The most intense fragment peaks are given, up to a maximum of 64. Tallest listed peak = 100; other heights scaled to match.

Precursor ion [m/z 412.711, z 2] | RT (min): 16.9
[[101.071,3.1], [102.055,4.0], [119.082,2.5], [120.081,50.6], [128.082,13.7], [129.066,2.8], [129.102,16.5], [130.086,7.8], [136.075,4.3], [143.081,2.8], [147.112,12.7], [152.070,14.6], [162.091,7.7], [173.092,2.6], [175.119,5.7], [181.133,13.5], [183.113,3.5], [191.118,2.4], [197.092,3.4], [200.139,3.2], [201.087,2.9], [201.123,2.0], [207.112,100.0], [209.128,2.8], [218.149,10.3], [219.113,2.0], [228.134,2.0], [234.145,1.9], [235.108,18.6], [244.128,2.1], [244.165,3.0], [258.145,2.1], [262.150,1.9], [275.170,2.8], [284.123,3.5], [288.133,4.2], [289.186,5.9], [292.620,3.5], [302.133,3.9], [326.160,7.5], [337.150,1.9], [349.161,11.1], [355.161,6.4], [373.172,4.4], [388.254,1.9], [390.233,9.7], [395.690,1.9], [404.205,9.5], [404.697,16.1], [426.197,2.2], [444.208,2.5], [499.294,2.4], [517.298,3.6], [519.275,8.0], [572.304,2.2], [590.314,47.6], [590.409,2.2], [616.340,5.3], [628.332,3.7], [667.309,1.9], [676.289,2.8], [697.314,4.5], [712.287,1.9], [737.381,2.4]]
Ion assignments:
- a2, 207.112
- immonium F, 120.081
- y6, 590.314
- b2, 235.108
- y1-H2O, 129.102
- y1, 147.112
- y2, 218.149
- y4, 390.233
- y5, 519.275
- y1-NH3, 130.086
- y3, 289.186
- internal AETA, 373.172
- b3-H2O, 288.133
- immonium E, 102.055
- internal AET, 302.133
- internal AET-H2O, 284.123
- y2-H2O, 200.139
- internal AE, 201.087
- internal AA, 143.081
- internal TA, 173.092
- internal FA-CO, 191.118
- y7, 737.381
- y6-H2O, 572.304
- internal TAA, 244.128
- internal FA, 219.113
- y2-NH3, 201.123
Possible sequences: {"SFAETAAK": "99%"}
PTMs: none; Chemical formula: C36H57N9O13; Calculated monoisotopic mass: 823.4076 Da; Intensity explained: 64%; Bonds covered: 7 of 7; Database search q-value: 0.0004; Measured neutral mass: 823.407 Da; Order not fixed by the main ion series: none

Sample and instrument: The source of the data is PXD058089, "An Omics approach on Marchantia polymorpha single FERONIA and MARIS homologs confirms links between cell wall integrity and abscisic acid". The sample was taken from Marchantia polymorpha. Sample conditions: run type: fraction series; material: thallus with rhizoids; pooled conditions: Tak-1, Tak-2, Mpfer-1, Mpmri-1; extract: strong cation exchange fractionation; fraction: SCX fraction 5. Peptides were produced with trypsin as the protease. MS/MS on Q Exactive Plus, fragmentation by HCD.